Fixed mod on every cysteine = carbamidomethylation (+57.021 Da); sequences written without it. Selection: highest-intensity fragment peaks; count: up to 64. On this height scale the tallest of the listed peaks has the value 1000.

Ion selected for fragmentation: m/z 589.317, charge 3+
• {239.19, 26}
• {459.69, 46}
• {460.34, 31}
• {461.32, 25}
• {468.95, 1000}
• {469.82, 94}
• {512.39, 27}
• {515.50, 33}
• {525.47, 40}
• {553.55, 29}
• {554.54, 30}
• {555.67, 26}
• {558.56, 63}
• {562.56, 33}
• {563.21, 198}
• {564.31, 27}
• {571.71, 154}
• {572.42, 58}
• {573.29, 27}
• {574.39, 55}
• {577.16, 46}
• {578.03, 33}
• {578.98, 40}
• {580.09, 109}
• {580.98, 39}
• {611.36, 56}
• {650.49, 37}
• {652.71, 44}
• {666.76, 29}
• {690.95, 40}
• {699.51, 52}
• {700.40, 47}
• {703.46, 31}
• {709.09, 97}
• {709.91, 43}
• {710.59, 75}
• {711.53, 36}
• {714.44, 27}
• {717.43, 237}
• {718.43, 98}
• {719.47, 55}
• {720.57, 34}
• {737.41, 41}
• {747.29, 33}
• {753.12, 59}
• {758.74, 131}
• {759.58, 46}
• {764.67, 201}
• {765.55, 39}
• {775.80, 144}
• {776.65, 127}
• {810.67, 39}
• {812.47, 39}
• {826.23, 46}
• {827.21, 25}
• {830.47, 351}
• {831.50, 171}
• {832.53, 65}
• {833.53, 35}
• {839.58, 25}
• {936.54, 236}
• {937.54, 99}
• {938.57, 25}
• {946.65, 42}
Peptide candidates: {"THFSMLIPEVVDHIK": "high, 99%"}
Theoretical neutral mass: 1764.9233 Da | Share of listed intensity explained: 50% | Cleavages seen: 7 of 14 | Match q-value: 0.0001 | Observed mass: 1764.929 Da | Order not shown by the fragments: T1-H2, S4-L6, E9-V10, D12-K15
Peaks accounted for:
239.19: b2
468.95: y8^2
512.39: y4
525.47: y9^2
611.36: y5
690.95: y12^2
717.43: b6
718.43: b6+i
764.67: y13^2
812.47: b7-18
830.47: b7
831.50: b7+i
839.58: y7
936.54: y8
937.54: y8+i

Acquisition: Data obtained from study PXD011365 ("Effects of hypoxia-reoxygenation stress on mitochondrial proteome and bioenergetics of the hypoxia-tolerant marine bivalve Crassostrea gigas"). Origin (species): Magallana gigas. Recorded for this sample: material: gill mitochondria; extract: phosphoprotein-enriched mitochondrial proteins. For digestion, trypsin was used. The fragment scans are low resolution (about ±0.5 m/z).